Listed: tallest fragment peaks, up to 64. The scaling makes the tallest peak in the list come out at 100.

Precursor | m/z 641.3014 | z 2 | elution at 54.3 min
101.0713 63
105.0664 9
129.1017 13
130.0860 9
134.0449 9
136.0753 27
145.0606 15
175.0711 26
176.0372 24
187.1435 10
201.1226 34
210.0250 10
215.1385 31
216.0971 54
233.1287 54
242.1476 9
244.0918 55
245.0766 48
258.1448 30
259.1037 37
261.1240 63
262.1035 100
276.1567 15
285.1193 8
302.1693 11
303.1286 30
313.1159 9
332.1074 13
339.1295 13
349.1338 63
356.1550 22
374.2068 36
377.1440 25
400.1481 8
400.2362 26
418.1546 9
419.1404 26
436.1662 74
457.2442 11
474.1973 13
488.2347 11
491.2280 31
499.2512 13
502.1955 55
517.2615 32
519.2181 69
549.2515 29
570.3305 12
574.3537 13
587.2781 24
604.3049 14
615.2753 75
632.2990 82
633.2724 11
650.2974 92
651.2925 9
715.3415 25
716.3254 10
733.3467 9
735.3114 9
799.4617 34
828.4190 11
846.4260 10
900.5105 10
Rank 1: SGNPYITLSSQD
Certainty: 99%
Modified residues: none
Calculated monoisotopic mass: 1280.5885 Da
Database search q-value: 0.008
Source protein: Alpha-actinin-3 (Actn3, O88990)
Position in protein: 601-612
Organism: Mus musculus
What each peak is:
101.0713 63 immonium Q
105.0664 9 ?
129.1017 13 ?
130.0860 9 ?
134.0449 9 y1
136.0753 27 immonium Y
145.0606 15 b2
175.0711 26 internal SS
176.0372 24 ?
187.1435 10 internal IT-CO
201.1226 34 internal LS
210.0250 10 ?
215.1385 31 internal IT
216.0971 54 internal SQ
233.1287 54 internal PY-CO
242.1476 9 ?
244.0918 55 y2-H2O
245.0766 48 y2-NH3
258.1448 30 ?
259.1037 37 b3
261.1240 63 internal PY
262.1035 100 y2
276.1567 15 ?
285.1193 8 internal SSQ-H2O
302.1693 11 internal TLS
303.1286 30 internal SSQ
313.1159 9 ?
332.1074 13 y3-NH3
339.1295 13 b4-NH3
349.1338 63 y3
356.1550 22 b4
374.2068 36 internal PYI
377.1440 25 ?
400.1481 8 ?
400.2362 26 ?
418.1546 9 y4-H2O
419.1404 26 y4-NH3
436.1662 74 y4
457.2442 11 ?
474.1973 13 ?
488.2347 11 ?
491.2280 31 ?
499.2512 13 ?
502.1955 55 b5-NH3
517.2615 32 ?
519.2181 69 b5
549.2515 29 y5
570.3305 12 ?
574.3537 13 ?
587.2781 24 ?
604.3049 14 a6
615.2753 75 b6-NH3
632.2990 82 b6
633.2724 11 y6-NH3
650.2974 92 y6
651.2925 9 ?
715.3415 25 b7-H2O
716.3254 10 b7-NH3
733.3467 9 b7
735.3114 9 ?
799.4617 34 ?
828.4190 11 b8-H2O
846.4260 10 b8
900.5105 10 ?

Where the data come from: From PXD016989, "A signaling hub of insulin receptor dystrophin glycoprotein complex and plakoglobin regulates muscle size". Organism(s): Mus musculus. Sample details: extract: anion exchange (Resource Q) protein complex fraction, SDS-PAGE lane in-gel digest. The enzyme used for digestion was trypsin. Mass spectrometer Q Exactive, fragmentation HCD.